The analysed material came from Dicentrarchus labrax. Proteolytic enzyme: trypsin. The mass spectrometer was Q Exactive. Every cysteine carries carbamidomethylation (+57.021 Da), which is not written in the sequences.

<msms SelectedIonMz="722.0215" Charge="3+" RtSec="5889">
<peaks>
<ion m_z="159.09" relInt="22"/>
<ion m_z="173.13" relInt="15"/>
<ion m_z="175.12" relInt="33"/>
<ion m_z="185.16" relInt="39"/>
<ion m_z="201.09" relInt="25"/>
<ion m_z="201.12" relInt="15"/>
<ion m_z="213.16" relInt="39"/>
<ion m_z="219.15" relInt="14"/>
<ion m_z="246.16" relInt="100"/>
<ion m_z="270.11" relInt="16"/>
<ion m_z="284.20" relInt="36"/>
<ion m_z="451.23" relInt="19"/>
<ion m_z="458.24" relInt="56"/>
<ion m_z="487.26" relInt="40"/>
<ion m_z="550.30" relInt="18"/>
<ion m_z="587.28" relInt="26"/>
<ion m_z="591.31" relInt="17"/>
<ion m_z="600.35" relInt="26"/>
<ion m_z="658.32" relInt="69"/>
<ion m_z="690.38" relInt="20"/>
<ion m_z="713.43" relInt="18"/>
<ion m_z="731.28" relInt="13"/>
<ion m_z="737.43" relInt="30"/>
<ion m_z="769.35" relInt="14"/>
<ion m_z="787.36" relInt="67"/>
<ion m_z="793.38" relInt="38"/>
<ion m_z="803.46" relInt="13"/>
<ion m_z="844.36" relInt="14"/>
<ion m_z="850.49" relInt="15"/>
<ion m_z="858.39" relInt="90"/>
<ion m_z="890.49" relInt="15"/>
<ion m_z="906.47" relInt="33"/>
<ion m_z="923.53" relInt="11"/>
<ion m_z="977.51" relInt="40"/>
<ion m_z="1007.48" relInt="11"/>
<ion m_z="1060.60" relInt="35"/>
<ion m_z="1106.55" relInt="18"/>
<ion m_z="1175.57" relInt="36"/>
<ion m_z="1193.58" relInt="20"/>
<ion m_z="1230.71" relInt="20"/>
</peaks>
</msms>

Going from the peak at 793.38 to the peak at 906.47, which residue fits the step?
Measured gap 113.09 versus residue mass 113.08: a match to leucine or isoleucine (L/I).

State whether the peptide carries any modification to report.
None to report.

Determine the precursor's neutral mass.
It is 2163.043 Da, since (m/z − 1.00728) × 3 gives that value.

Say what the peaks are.
175.12: y1, 246.16: y2, 458.24: y4, 587.28: y5, 658.32: y6, 787.36: y7, 858.39: y8, 451.23: b4, 550.30: b5, 793.38: b8, 906.47: b9, 977.51: b10, 1106.55: b11, 1193.58: b12, 769.35: y7-H2O, 1175.57: b12-H2O, 173.13: internal SL-CO, 201.09: internal AE, 201.12: internal SL

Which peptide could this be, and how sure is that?
1. VDVHVGGELAESLAEAEPDAR (confidence 0.99)